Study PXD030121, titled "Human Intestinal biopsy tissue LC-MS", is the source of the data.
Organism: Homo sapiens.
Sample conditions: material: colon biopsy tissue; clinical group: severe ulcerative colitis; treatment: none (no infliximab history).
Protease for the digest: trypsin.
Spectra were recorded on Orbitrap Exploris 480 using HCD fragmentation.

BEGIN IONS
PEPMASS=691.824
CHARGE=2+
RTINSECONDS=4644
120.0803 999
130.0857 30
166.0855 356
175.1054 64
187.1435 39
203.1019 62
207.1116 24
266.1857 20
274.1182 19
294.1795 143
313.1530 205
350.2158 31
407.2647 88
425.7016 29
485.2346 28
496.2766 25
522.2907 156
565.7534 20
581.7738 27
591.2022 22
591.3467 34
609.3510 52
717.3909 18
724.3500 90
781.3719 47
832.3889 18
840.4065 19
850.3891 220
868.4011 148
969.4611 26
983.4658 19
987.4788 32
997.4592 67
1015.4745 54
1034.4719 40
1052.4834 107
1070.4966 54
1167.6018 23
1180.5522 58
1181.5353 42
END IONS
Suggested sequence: TTPPVLDSDGSFF, 99%
Mods: none
Formula: C63H91N13O22
Theoretical neutral mass: 1381.6402 Da
Bond coverage: 5 of 12
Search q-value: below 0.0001
Precursor neutral mass: 1381.633 Da
Termini: one end was not made by the enzyme
Peak identities:
imm F 120.0803
y1 166.0855
y2 313.1530
int. PPVLD 522.2907
int. PPV 294.1795
b11-18 1052.4834
int. PPVL 407.2647
a2 175.1054
b2 203.1019
y11 1180.5522
b11 1070.4966
b6-18 591.3467
b5 496.2766
b10 983.4658